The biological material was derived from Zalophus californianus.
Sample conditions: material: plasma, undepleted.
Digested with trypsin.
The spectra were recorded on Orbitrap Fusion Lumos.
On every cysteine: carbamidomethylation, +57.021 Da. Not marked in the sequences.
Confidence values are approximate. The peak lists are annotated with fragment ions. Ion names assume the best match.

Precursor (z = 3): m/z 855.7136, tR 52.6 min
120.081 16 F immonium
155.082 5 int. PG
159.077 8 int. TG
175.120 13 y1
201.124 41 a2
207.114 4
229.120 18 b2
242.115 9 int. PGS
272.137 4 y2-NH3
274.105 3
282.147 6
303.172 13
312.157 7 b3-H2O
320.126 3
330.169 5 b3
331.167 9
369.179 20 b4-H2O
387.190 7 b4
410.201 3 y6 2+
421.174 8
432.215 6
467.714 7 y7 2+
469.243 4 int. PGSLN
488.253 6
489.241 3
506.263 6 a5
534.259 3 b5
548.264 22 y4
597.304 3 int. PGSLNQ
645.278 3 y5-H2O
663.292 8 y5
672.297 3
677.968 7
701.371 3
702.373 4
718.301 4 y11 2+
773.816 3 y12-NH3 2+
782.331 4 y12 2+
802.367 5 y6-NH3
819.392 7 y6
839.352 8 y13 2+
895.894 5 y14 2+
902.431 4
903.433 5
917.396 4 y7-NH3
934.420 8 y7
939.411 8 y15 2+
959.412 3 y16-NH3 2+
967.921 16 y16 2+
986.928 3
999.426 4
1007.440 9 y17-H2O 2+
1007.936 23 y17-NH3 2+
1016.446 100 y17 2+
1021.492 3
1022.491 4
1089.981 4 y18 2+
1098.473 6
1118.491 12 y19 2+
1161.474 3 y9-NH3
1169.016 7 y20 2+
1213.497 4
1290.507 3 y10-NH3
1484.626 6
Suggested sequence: DLTGFPGSLNQQEEDDRDCVNR [99%]
Calculated monoisotopic mass: 2564.1198 Da | Protein match: Alpha-2-macroglobulin (LOC113922167, A0A6J2D0A8) | Protein positions: 626-647 | Organism: Zalophus californianus